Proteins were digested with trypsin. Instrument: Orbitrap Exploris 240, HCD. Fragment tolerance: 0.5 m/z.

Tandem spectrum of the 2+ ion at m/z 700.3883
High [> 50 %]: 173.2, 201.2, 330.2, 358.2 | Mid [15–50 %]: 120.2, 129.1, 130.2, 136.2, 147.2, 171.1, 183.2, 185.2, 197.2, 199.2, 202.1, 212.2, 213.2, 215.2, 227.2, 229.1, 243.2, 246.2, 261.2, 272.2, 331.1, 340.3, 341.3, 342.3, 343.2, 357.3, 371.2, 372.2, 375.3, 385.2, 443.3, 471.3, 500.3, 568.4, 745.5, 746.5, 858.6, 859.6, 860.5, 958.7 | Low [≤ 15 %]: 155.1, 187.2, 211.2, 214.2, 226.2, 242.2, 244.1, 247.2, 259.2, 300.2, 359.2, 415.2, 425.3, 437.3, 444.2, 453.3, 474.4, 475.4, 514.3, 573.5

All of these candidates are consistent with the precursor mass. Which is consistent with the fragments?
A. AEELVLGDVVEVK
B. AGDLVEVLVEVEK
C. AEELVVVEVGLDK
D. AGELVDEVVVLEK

Option A, AEELVLGDVVEVK. Matches among the b and y ions: 10 for A, 6 for B, 7 for C and 3 for D.

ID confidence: 0.99
Peak identities: 147.2 = y1+ | 246.2 = y2+ | 375.3 = y3+ | 474.4 = y4+ | 573.5 = y5+ | 745.5 = y7+ | 858.6 = y8+ | 201.2 = b2+ | 330.2 = b3+ | 443.3 = b4+ | 129.1 = y1-H2O+ | 357.3 = y3-H2O+ | 358.2 = y3-NH3+ | 183.2 = b2-H2O+ | 425.3 = b4-H2O+ | 173.2 = a2+ | 415.2 = a4+ | 514.3 = a5+ | 359.2 = y3-NH3+ M+1